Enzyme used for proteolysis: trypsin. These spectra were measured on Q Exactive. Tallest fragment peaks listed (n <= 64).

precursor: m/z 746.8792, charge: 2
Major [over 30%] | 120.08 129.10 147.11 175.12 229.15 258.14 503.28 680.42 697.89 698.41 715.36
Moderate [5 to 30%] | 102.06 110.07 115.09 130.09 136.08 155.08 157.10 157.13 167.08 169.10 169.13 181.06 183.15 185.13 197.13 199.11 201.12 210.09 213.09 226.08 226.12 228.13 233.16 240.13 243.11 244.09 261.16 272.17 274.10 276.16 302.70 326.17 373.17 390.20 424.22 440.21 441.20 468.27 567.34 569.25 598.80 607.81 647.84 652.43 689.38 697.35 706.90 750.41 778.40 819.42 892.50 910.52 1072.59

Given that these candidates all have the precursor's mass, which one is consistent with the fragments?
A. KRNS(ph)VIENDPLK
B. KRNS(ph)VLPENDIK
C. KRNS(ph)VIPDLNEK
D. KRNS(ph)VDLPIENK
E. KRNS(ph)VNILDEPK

Option C. b and y ions matched in the spectrum: 3 for A, 3 for B, 6 for C, 4 for D and 1 for E.

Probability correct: 99%
Marked peaks: Imm-E 102.06, y1-H2O 129.10, y1-NH3 130.09, y1 147.11, y2-H2O 258.14, y2 276.16, int. IPD 326.17, y3-NH3 373.17, y3 390.20, int. PDLN 440.21, b4-H3PO4 468.27, y4 503.28, b5-H3PO4 567.34, b6-H3PO4 680.42, y6-H2O 697.35, precursor-H3PO4(2+) 697.89, y6 715.36, a6 750.41, b6 778.40, b8-H3PO4 892.50